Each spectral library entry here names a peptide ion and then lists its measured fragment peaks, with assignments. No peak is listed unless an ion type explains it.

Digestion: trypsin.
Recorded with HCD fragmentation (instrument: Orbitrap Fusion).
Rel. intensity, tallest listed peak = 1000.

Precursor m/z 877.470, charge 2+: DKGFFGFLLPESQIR
175.118 : 367 [y1] / 183.148 : 136 [int. LP-CO] /
199.179 : 122 [int. LL-CO] / 211.143 : 133 [int. LP] /
226.117 : 560 [b2-H2O] / 227.101 : 130 [b2-NH3] /
227.174 : 104 [int. LL] / 242.148 : 121 [int. QI] /
244.128 : 125 [b2] / 261.158 : 105 [int. FL] /
283.140 : 122 [b3-H2O] / 284.123 : 118 [b3-NH3] /
301.149 : 186 [b3] / 420.222 : 176 [a4] /
448.216 : 169 [b4] / 503.290 : 173 [y4] /
712.358 : 99 [y6-NH3] / 729.385 : 1000 [y6] /
842.468 : 410 [y7] / 912.456 : 109 [b8] /
955.551 : 385 [y8] / 1025.536 : 124 [b9] /
1102.616 : 203 [y9] / 1159.639 : 703 [y10] /
1234.606 : 103 [b11-NH3] / 1306.706 : 477 [y11] /
1453.771 : 104 [y12] / 1510.794 : 216 [y13]
Match probability: 0.99

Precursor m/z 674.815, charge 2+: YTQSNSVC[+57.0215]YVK
129.101 : 298 [y1-H2O] / 130.085 : 192 [y1-NH3] /
133.042 : 54 [imm(C(cam))] / 136.075 : 1000 [imm(Y)] /
147.112 : 399 [y1] / 169.096 : 42 [int. SV-H2O] /
187.106 : 40 [int. SV] / 198.086 : 54 [int. QS-H2O] /
202.082 : 68 [int. SN] / 212.101 : 67 [int. TQ-H2O] /
216.096 : 109 [int. QS] / 230.112 : 135 [int. TQ] /
237.122 : 577 [a2] / 246.179 : 170 [y2] /
247.106 : 178 [b2-H2O] / 265.116 : 211 [b2] /
296.104 : 42 [int. C[+57.0215]Y-CO] / 324.099 : 77 [int. C[+57.0215]Y] /
347.136 : 41 [int. SVC[+57.0215]] / 375.163 : 101 [b3-H2O] /
409.242 : 164 [y3] / 423.167 : 100 [int. VC[+57.0215]Y] /
533.749 : 42 [y9-H2O++] / 569.271 : 307 [y4] /
668.339 : 107 [y5] / 755.372 : 145 [y6] /
869.412 : 131 [y7] / 956.443 : 344 [y8] /
1067.473 : 126 [y9-NH3] / 1084.499 : 118 [y9] /
1185.541 : 46 [y10]
Match probability: 0.99